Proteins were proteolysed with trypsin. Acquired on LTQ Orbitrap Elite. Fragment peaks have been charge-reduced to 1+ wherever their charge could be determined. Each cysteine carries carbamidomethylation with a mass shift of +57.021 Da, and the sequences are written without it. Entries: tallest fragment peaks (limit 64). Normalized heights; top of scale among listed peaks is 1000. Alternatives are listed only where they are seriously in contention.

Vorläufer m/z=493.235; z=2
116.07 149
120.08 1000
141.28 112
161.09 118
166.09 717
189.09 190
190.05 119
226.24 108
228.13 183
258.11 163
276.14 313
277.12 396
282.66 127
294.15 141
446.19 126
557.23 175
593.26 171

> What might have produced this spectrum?
STGEAFVQF [0.99]

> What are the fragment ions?
* 120.08 = immonium F
* 166.09 = y(1)
* 277.12 = y(2)-NH3
* 276.14 = y(2)-H2O
* 189.09 = b(2)
* 228.13 = internal VQ
* 593.26 = b(6)
* 258.11 = internal GEA
* 294.15 = y(2)
* 446.19 = b(5)
* 161.09 = a(2)

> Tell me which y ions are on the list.
y1 and y2.

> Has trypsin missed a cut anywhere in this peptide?
No, none.

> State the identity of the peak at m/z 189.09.
The annotation at m/z 189.09 is b(2), which stands for the first 2 residues (ST), charge 1+.